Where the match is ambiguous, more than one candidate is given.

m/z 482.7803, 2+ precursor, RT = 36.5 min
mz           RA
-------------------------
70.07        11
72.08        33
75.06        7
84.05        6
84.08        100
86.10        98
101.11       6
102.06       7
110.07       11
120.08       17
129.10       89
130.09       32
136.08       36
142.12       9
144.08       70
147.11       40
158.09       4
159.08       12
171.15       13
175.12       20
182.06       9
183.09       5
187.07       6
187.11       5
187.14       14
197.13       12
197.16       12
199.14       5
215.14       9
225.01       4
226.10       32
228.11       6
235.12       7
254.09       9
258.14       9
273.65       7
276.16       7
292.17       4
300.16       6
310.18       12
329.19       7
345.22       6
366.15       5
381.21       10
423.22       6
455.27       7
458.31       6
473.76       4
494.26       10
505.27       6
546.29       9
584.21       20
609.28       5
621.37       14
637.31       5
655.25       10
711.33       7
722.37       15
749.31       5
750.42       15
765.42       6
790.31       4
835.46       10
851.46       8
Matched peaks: 175.12 y1 +R; 345.22 y3 +AV; 458.31 y4 +L; 621.37 y5 +Y; 750.42 y6 +E; 851.46 y7 +T; 215.14 b2 +IT; 158.09 y1-NH3; 197.13 b2-H2O; 187.14 a2; 72.08 V immonium; 84.05 E-H2O immonium; 86.10 L/I immonium; 102.06 E immonium; 136.08 Y immonium
Likeliest peptide: ITEYLAVR
Confidence: fairly confident
Lower-ranked matches: nothing close
Theoretical neutral mass: 963.5389 Da
Residues whose order the peaks leave open: A6-V7

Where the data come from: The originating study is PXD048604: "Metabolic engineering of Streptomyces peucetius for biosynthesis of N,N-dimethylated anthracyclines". The sample is from Streptomyces peucetius subsp. caesius. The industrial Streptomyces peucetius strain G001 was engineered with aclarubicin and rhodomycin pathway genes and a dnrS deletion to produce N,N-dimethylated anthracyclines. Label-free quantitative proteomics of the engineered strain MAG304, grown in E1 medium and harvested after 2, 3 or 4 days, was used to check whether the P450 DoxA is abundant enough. Protease used: trypsin. Fragment spectra were generated by HCD and measured on Q Exactive HF.